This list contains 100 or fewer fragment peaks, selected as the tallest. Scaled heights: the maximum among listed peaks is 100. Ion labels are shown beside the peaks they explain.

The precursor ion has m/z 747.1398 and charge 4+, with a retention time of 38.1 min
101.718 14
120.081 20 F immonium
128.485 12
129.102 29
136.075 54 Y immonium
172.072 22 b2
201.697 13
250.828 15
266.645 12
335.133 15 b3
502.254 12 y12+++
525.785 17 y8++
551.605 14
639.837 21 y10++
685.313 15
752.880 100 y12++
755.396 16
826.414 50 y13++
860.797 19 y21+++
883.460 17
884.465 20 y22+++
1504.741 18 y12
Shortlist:
* GNYAFGIKEQLIFPEIDYDKVEQIR | 90%
Modified residues: none; Elemental formula: C138H209N33O41; Cleavages seen: 7 of 24; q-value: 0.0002; From protein: Large ribosomal subunit protein uL5 (rplE, A0A4P9C8B4); Residues whose order the peaks leave open: G1-N2, F5-I12, P14-E15, I16-D17, Y18-R25

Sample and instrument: The origin of the sample is Eubacterium maltosivorans. Sample details: material: cells; medium: basal medium with 2.5 g/L peptone and 2.5 g/L yeast extract; time: late exponential phase. enzyme=trypsin. MS instrument: Orbitrap Exploris 480 | fragmentation: HCD.